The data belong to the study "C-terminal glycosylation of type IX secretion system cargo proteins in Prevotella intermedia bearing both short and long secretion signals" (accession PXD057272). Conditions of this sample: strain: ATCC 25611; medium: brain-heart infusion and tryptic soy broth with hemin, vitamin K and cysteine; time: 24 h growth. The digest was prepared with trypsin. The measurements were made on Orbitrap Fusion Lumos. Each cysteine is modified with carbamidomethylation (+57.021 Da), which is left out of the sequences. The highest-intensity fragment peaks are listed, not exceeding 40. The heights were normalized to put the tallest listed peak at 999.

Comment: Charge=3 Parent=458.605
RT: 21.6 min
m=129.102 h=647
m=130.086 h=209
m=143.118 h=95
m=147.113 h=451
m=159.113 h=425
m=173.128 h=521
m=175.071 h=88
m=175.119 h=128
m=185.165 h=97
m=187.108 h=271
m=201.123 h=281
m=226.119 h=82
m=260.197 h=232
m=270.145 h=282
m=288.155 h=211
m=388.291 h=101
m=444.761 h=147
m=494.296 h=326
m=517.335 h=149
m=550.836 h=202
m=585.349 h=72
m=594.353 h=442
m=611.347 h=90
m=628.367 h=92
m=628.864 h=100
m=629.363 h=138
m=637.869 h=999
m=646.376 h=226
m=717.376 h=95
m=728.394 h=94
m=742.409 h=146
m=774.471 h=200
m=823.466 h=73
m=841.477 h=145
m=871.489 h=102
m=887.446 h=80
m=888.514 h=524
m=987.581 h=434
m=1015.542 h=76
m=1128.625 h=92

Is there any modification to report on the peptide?
No.

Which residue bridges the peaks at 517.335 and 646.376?
The spacing of 129.041 matches glutamate (E), whose residue mass is 129.043.

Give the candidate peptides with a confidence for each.
VSSIVNKEEKIK
Match confidence: very strong
Competing matches: n/a

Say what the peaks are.
129.102 is y1-H2O, 130.086 is y1-NH3, 147.113 is y1, 159.113 is a2, 173.128 is SI-CO internal, 175.071 is SS internal, 187.108 is b2, 201.123 is SI internal, 260.197 is y2, 270.145 is SSI-H2O internal, 288.155 is SSI internal, 388.291 is y3, 444.761 is y7++, 494.296 is y8++, 517.335 is y4, 550.836 is y9++, 585.349 is y10-H2O++, 594.353 is y10++, 628.367 is y5-H2O, 628.864 is y11-H2O++, 629.363 is y11-H2O++ iso1, 637.869 is y11++, 646.376 is y5, 774.471 is y6, 871.489 is y7-NH3, 888.514 is y7, 987.581 is y8